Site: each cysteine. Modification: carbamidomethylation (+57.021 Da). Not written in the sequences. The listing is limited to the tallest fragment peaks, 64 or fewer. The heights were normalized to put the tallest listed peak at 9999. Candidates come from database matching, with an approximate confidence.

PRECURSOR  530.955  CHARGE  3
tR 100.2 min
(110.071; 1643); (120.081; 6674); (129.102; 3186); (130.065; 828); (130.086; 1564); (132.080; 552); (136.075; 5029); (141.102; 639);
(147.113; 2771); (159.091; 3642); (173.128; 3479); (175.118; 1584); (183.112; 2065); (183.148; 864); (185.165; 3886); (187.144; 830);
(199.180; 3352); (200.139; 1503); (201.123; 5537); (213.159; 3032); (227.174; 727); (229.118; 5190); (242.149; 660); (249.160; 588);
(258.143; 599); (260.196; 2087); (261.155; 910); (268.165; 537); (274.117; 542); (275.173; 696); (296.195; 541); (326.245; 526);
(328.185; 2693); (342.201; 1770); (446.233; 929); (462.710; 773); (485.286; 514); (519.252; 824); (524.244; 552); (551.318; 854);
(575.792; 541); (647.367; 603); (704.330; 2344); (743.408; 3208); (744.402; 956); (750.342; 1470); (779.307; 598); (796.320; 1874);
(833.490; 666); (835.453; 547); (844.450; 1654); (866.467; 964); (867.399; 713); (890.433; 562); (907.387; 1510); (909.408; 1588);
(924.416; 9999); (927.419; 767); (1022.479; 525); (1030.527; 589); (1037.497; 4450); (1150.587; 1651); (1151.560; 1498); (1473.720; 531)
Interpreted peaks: 147.113 -> y1 +K, 261.155 -> y2 +N, 704.330 -> y6, 867.399 -> y7 +Y, 924.416 -> y8 +G, 462.710 -> y8^2+, 1037.497 -> y9 +I, 519.252 -> y9^2+, 1150.587 -> y10 +I, 575.792 -> y10^2+, 229.118 -> b2 +LD, 342.201 -> b3 +L, 129.102 -> y1-H2O, 130.086 -> y1-NH3, 907.387 -> y8-NH3, 201.123 -> a2, 326.245 -> int LVI, 328.185 -> int DLV, 136.075 -> immonium Y
Hits:
- LDLVIIGYGDRDNK [confident]
PTMs: none; Calculated monoisotopic mass: 1589.8413 Da; Matched intensity: 45%; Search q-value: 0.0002; Source protein: NADH dehydrogenase [ubiquinone] 1 alpha subcomplex assembly factor 3 (MEDL_40076, A0A8S3T0F1); Position in protein: 103-116; Observed mass: 1589.843 Da; Residues whose order the peaks leave open: L1-D2, G9-D12

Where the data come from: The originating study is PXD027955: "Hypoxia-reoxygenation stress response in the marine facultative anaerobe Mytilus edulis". In terms of species, the sample is from Mytilus edulis. Enzyme: trypsin. The instrument was Q Exactive.